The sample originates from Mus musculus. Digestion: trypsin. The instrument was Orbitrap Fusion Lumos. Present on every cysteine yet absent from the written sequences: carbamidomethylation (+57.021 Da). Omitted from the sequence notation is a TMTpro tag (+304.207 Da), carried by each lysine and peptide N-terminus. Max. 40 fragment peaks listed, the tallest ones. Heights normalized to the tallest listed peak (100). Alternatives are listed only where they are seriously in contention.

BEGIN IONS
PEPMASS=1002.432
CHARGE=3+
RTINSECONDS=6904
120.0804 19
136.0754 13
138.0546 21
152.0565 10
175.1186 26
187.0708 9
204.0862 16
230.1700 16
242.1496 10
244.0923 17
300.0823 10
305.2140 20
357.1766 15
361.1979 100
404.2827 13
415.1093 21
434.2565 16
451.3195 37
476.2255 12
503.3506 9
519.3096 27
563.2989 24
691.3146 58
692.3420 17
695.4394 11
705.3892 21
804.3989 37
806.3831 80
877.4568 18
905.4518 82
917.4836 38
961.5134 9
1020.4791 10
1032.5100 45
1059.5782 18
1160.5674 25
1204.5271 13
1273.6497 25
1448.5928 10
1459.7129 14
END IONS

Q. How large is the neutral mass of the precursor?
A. 3004.274 Da, the result of (m/z minus 1.00728) times 3.

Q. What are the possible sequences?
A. {"EEENVDS[+79.9663]DDEGELQDLLSQDWR": "confident, 99%"}

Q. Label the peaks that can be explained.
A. 175.1186 -> y1 | 361.1979 -> y2 | 476.2255 -> y3 | 691.3146 -> y5 | 804.3989 -> y6 | 917.4836 -> y7 | 1032.5100 -> y8 | 1160.5674 -> y9 | 1273.6497 -> y10 | 1459.7129 -> y12 | 434.2565 -> b1 | 563.2989 -> b2 | 692.3420 -> b3 | 806.3831 -> b4 | 905.4518 -> b5 | 1020.4791 -> b6 | 1204.5271 -> b8-H3PO4 | 1448.5928 -> b10-H3PO4 | 877.4568 -> a5 | 187.0708 -> EG internal | 242.1496 -> LQ internal | 244.0923 -> EN internal | 357.1766 -> LQD internal | 305.2140 -> cleaved tag

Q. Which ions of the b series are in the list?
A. b1, b2, b3, b4, b5 and b6.